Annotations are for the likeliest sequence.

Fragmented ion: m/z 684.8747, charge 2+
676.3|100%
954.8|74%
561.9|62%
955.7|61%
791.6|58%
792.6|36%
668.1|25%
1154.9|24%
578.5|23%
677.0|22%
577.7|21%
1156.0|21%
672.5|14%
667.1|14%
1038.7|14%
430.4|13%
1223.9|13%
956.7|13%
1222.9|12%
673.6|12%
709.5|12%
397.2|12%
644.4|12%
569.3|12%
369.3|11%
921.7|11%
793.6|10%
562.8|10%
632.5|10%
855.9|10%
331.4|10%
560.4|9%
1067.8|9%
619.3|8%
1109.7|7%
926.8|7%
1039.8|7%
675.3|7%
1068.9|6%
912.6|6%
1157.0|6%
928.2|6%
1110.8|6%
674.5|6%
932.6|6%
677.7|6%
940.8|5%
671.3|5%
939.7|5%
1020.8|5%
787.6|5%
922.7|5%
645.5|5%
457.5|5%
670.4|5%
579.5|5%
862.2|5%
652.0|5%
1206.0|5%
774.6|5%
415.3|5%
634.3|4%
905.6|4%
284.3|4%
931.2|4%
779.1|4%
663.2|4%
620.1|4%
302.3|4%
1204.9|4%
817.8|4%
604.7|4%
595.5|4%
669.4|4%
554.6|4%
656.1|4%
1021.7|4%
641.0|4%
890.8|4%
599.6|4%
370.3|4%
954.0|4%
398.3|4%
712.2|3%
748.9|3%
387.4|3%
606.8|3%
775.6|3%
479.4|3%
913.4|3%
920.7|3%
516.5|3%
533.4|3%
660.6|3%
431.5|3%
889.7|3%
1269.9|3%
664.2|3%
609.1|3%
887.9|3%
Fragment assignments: 284.3 b3-H2O, 302.3 b3, 331.4 y3, 430.4 y4, 431.5 y4 isotope, 569.3 y10-H2O 2+, 577.7 y5, 578.5 b5, 579.5 b5 isotope, 676.3 p-H2O 2+, 791.6 y7, 921.7 b8-H2O, 922.7 b8-H2O isotope, 939.7 b8, 954.8 y8, 1020.8 b9-H2O, 1021.7 b9-H2O isotope, 1038.7 b9, 1039.8 b9 isotope, 1067.8 y9, 1068.9 y9 isotope, 1109.7 b10, 1110.8 b10 isotope, 1154.9 y10, 1156.0 y10 isotope, 1204.9 b11-H2O, 1222.9 b11, 1269.9 y11
Potential peptides:
- VDSLYDVFVAIK: 99%
Mods: none
Calculated monoisotopic mass: 1367.7337 Da
Share of listed intensity explained: 44%
Cleavages seen: 10 of 11
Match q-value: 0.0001
Precursor neutral mass: 1367.735 Da
Order not shown by the fragments: D6-V7

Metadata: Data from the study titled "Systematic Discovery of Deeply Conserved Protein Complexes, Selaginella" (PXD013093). Sample: Selaginella moellendorffii. Proteolysis was carried out with trypsin. Measured on Orbitrap Fusion Lumos. Low-resolution MS/MS; allow 0.5 m/z on fragment masses.